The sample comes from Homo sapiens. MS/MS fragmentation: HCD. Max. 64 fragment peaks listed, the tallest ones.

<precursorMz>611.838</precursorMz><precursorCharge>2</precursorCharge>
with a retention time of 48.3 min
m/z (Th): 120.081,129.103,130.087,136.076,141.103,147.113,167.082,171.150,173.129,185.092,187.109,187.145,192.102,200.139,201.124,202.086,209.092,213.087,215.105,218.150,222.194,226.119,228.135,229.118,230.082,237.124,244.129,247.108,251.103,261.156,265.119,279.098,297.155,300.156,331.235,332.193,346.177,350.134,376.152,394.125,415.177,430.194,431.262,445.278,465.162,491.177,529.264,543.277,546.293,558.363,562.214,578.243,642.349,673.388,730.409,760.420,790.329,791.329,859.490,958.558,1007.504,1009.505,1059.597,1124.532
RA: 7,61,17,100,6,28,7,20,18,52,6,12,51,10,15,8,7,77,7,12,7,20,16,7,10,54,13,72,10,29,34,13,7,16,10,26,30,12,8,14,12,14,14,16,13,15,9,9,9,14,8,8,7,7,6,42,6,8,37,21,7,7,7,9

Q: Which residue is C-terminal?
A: The residue is lysine (K).

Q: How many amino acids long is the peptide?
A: It contains 11 residues.

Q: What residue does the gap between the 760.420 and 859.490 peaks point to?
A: The gap equals 99.070 and corresponds to valine (V), which has a residue mass of 99.068.

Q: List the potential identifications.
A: YTVVSDINLAK
Certainty: 99%
Alternatives: none in contention

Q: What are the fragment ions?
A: y1 at 147.113, y2 at 218.150, y3 at 331.235, y4 at 445.278, y5 at 558.363, y6 at 673.388, y7 at 760.420, y8 at 859.490, y9 at 958.558, y10 at 1059.597, b2 at 265.119, y1-H2O at 129.103, y1-NH3 at 130.087, y2-H2O at 200.139, y2-NH3 at 201.124, b2-H2O at 247.108, b3-H2O at 346.177, a2 at 237.124, VS internal at 187.109, IN internal at 228.135, DI internal at 229.118, SDIN internal at 430.194, immonium Y at 136.076

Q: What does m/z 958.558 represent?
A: m/z 958.558 is assigned as y9, that is, the last 9 residues (VVSDINLAK), charge 1+.

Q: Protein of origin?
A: All-trans-retinol dehydrogenase [NAD(+)] ADH4 (ADH4, P08319), residues 155 to 165.